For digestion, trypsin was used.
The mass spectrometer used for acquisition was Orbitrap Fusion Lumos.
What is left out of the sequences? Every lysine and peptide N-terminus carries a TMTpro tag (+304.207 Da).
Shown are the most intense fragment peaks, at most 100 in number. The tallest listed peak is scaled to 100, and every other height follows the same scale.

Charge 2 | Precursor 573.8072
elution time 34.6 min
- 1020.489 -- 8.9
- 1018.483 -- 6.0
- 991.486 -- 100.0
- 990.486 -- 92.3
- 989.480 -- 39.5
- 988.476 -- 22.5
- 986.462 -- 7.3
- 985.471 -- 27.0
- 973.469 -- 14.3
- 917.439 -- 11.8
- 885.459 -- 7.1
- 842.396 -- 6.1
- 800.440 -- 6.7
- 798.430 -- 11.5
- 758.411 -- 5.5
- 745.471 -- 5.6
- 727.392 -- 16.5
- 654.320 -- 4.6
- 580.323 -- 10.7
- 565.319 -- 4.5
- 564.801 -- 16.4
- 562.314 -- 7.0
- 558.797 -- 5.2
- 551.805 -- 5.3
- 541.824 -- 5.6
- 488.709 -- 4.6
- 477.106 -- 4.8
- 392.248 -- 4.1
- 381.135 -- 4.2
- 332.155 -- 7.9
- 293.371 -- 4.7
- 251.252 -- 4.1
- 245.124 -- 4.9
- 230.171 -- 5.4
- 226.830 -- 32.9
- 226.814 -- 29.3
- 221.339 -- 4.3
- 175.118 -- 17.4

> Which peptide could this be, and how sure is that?
- STSFASSR	0.99

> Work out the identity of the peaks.
y1 = 175.12, y2-17 = 245.12, y3-17 = 332.16, b1 = 392.25, b3-18 = 562.31, parent-18(2+) = 564.80, b3 = 580.32, y6 = 654.32, b4 = 727.39, b5 = 798.43, b6 = 885.46

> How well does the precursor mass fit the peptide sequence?
Taking 573.8073 as the calculated m/z, the error equals -0.3 ppm.